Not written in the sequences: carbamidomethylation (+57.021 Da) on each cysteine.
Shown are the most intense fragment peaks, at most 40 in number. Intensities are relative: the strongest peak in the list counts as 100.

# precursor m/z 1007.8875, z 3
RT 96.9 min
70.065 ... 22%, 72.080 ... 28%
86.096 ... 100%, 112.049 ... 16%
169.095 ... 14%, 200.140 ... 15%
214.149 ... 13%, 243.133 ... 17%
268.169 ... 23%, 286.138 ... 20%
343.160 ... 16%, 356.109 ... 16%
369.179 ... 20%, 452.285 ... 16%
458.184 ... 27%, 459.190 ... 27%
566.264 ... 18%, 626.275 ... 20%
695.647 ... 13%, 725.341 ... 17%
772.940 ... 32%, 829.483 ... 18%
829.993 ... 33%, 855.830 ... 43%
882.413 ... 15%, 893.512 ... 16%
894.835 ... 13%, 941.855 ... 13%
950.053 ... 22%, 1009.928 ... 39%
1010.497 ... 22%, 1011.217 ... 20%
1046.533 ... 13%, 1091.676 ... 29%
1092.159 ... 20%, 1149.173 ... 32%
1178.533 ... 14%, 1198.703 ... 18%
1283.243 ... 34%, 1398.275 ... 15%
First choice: LNDDPAVDGILLQLPLPAHLDASLLLER
Probability: 0.90
Mods: none
Elemental formula: C136H225N35O42
Monoisotopic mass: 3020.6546 Da
Error: -4.6 ppm
Bond coverage: 8 of 27
Organism: Pseudomonas taiwanensis
Order not fixed by the main ion series: L1-D3, P5-A6, D8-L11, P15-R28
Marked peaks:
70.065 ... 22% <imm P>, 72.080 ... 28% <imm V>
86.096 ... 100% <imm L/I>, 112.049 ... 16% <n/a>
169.095 ... 14% <internal PA>, 200.140 ... 15% <a2>
214.149 ... 13% <n/a>, 243.133 ... 17% <internal LE>
268.169 ... 23% <n/a>, 286.138 ... 20% <internal AVD>
343.160 ... 16% <b3>, 356.109 ... 16% <n/a>
369.179 ... 20% <n/a>, 452.285 ... 16% <internal LQLP>
458.184 ... 27% <b4>, 459.190 ... 27% <n/a>
566.264 ... 18% <n/a>, 626.275 ... 20% <b6>
695.647 ... 13% <n/a>, 725.341 ... 17% <b7>
772.940 ... 32% <y14^2+>, 829.483 ... 18% <y15^2+>
829.993 ... 33% <n/a>, 855.830 ... 43% <n/a>
882.413 ... 15% <n/a>, 893.512 ... 16% <y16^2+>
894.835 ... 13% <n/a>, 941.855 ... 13% <n/a>
950.053 ... 22% <y17^2+>, 1009.928 ... 39% <n/a>
1010.497 ... 22% <n/a>, 1011.217 ... 20% <n/a>
1046.533 ... 13% <n/a>, 1091.676 ... 29% <n/a>
1092.159 ... 20% <n/a>, 1149.173 ... 32% <n/a>
1178.533 ... 14% <n/a>, 1198.703 ... 18% <y22^2+>
1283.243 ... 34% <n/a>, 1398.275 ... 15% <n/a>

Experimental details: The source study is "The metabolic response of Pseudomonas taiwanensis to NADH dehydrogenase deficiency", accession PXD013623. The biological source of the sample is Pseudomonas taiwanensis. The study tests whether the three respiratory-chain NADH dehydrogenases of the obligate aerobe Pseudomonas taiwanensis are essential, and how knocking out their genes affects physiology and metabolism. Proteomes of wild type and knockout strains were sampled at early, mid and late exponential growth. Sample conditions: strain: VLB120; material: cells. Digestion was done with trypsin. Mass spectrometer: 6550 iFunnel Q-TOF LC/MS.